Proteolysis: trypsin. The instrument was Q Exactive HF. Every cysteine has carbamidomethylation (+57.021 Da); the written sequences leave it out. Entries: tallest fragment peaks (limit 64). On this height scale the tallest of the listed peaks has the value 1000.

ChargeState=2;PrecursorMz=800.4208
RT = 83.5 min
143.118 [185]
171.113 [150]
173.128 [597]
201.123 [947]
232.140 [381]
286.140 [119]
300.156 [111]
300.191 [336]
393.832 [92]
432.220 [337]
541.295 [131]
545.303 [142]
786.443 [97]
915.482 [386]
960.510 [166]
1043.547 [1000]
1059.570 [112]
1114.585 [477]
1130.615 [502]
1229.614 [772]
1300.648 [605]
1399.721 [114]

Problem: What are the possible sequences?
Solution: SLVADAGAEQLLAEGR [99%]

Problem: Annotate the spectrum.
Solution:
| m/z | ion |
|---|---|
| 232.140 | y_2 |
| 432.220 | y_4 |
| 545.303 | y_5 |
| 786.443 | y_7 |
| 915.482 | y_8 |
| 1043.547 | y_10 |
| 1114.585 | y_11 |
| 1229.614 | y_12 |
| 1300.648 | y_13 |
| 1399.721 | y_14 |
| 201.123 | b_2 |
| 300.191 | b_3 |
| 173.128 | a_2 |
| 143.118 | int. VA-CO |
| 171.113 | int. VA |
| 286.140 | int. VAD |

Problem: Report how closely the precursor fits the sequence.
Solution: The error is +0.4 ppm relative to the theoretical m/z of 800.4205.

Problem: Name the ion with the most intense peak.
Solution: For m/z 1043.547, the assignment is y_10: the last 10 residues (GAEQLLAEGR), charge 1+.

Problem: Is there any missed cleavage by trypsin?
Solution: Zero.

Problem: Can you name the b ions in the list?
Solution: b2 and b3.